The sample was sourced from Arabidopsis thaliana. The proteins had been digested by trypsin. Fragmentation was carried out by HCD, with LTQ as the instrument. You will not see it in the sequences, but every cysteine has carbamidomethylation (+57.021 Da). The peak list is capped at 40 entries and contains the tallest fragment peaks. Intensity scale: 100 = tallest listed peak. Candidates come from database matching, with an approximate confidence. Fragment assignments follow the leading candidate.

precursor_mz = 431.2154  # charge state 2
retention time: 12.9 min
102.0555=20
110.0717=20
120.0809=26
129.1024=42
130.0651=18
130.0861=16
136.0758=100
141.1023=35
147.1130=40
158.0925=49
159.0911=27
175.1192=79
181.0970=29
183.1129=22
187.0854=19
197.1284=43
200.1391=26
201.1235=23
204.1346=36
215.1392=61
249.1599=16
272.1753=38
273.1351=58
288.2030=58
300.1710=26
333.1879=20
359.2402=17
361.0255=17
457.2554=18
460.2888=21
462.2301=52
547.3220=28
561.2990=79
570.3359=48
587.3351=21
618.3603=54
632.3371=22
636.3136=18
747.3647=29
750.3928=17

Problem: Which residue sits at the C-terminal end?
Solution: Arginine, written R.

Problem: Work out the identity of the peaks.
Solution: 102.0555 is Imm-E | 158.0925 is y1-NH3 | 159.0911 is Imm-W | 175.1192 is y1 | 273.1351 is a2 | 333.1879 is y3 | 462.2301 is y4 | 561.2990 is y5

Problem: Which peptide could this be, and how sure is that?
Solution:
  NWVEASR: very high

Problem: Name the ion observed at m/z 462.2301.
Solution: m/z 462.2301: y4, the last 4 residues (EASR), charge 1+.

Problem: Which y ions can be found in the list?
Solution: y1, y3, y4 and y5.